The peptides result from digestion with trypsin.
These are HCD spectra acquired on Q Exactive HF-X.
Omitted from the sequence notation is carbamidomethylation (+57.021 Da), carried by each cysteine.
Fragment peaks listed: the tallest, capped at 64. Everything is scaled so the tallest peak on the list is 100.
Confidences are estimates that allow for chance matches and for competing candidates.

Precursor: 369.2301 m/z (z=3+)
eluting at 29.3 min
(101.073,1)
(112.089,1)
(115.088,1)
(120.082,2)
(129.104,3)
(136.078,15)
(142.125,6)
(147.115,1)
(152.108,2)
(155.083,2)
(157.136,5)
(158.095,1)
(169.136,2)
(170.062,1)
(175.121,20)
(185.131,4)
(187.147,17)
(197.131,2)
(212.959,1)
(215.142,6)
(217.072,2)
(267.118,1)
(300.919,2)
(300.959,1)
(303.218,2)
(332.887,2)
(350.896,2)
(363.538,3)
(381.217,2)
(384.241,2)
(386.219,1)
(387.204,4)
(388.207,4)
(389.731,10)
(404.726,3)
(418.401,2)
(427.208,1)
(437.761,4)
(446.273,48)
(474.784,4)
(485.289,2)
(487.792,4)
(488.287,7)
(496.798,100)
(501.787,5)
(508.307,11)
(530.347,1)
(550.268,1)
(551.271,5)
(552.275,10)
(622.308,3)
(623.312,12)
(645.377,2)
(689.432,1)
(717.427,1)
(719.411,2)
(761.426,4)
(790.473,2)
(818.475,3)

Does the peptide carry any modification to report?
Nope.

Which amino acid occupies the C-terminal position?
Arginine, i.e. R.

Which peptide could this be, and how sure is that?
- ITINRPHVR, probability 99%

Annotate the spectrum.
112.089 immonium R-NH3
158.095 y1-NH3
175.121 y1
187.147 a2
197.131 b2-H2O
215.142 b2
381.217 y6-NH3++
384.241 int. INR
389.731 y6++
437.761 y7-NH3++
446.273 y7++
485.289 int. TINR
487.792 y8-H2O++
488.287 y8-NH3++
496.798 y8++
508.307 y4
761.426 y6-NH3

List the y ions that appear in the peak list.
y1, y4, y6, y7 and y8.